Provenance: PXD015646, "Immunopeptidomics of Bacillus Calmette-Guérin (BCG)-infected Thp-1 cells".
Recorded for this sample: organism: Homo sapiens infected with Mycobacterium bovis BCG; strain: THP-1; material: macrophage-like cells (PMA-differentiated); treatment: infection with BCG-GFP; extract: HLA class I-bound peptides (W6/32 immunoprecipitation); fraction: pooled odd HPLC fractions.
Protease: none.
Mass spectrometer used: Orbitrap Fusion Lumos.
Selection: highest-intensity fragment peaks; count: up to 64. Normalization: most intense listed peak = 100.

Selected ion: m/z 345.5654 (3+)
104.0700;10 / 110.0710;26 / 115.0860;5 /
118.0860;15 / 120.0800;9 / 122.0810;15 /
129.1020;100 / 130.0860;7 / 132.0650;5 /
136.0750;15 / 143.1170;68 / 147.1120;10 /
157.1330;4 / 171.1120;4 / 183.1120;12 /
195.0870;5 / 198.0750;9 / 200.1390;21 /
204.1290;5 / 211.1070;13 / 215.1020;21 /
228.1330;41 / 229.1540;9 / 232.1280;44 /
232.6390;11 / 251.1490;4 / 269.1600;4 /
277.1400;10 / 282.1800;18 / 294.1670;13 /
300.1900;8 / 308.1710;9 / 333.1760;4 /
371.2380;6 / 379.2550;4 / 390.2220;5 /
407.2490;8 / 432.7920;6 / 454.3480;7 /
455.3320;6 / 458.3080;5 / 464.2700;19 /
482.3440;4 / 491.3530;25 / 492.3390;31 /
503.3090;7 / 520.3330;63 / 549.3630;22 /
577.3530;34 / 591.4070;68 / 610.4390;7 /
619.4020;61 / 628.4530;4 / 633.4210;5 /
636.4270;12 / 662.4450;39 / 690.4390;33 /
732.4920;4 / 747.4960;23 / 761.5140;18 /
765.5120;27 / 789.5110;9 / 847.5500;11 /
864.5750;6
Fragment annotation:
- y1 +V, 118.09
- y7, 864.58
- y7^2+, 432.79
- b2 +GL, 171.11
- b3 +H, 308.17
- b4 +R, 464.27
- b4^2+, 232.64
- b5 +L, 577.35
- b6 +L, 690.44
- b7 +V, 789.51
- y2-17, 229.15
- y7-17, 847.55
- a2, 143.12
- a5, 549.36
- a6, 662.45
- a7, 761.51
- internal LHR, 407.25
- internal RLLV, 482.34
- internal LHRL, 520.33
- immonium H, 110.07
Candidate peptides:
1. GLHRLLVKV [very strong, 99%]
Mods: none
Formula: C48H87N15O10
Theoretical neutral mass: 1033.6760 Da
Mass error: -1.6 ppm
Bond coverage: 7 of 8
Protein: Protocadherin-20 (PCDH20, Q8N6Y1)
Residues: 816-824
Precursor neutral mass: 1033.674 Da
Residues whose order the peaks leave open: G1-L2